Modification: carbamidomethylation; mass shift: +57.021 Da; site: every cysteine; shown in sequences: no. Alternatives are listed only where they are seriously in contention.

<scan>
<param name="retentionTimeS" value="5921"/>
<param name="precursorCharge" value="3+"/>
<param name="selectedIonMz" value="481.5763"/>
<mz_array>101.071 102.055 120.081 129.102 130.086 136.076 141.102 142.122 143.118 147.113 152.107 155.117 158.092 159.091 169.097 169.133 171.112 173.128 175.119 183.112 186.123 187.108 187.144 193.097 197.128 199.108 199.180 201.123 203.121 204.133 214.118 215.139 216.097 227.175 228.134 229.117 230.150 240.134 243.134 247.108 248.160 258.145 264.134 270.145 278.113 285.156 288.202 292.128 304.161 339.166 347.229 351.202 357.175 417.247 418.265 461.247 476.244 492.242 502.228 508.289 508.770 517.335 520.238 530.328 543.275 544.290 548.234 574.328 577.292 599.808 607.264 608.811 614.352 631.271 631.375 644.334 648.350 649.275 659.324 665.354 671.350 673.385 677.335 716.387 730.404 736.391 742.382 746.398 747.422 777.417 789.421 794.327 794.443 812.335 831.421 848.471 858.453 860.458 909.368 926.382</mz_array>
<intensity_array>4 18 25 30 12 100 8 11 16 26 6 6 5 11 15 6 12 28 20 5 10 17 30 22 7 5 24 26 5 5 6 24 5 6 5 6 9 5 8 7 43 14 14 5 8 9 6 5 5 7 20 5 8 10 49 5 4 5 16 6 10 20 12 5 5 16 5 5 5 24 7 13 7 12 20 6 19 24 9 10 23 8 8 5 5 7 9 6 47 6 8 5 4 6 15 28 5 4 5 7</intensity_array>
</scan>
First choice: TPASYEYNVAVTK (0.99)
Modifications: none; Molecular formula: C65H99N15O22; Theoretical neutral mass: 1441.7089 Da; Precursor error: -1.3 ppm; Cleavages seen: 11 of 12; Measured neutral mass: 1441.707 Da; Residues whose order the peaks leave open: T1-P2
Peak annotations:
147.11,y(1)
248.16,y(2)
347.23,y(3)
418.27,y(4)
517.34,y(5)
631.38,y(6)
794.44,y(7)
199.11,b(2)
270.15,b(3)
357.18,b(4)
520.24,b(5)
649.28,b(6)
812.34,b(7)
926.38,b(8)
129.10,y(1)-H2O
130.09,y(1)-NH3
230.15,y(2)-H2O
201.12,y(4)-NH3^2
614.35,y(6)-NH3
777.42,y(7)-NH3
339.17,b(4)-H2O
502.23,b(5)-H2O
631.27,b(6)-H2O
794.33,b(7)-H2O
909.37,b(8)-NH3
171.11,a(2)
492.24,a(5)
285.16,internal-NVA
548.23,internal-PASYE
102.06,E immonium
136.08,Y immonium

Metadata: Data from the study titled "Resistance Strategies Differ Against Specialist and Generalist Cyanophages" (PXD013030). Conditions of this sample: organism: Synechococcus; treatment: cyanophage infection. enzyme=trypsin. Run on Q Exactive, fragmented with HCD.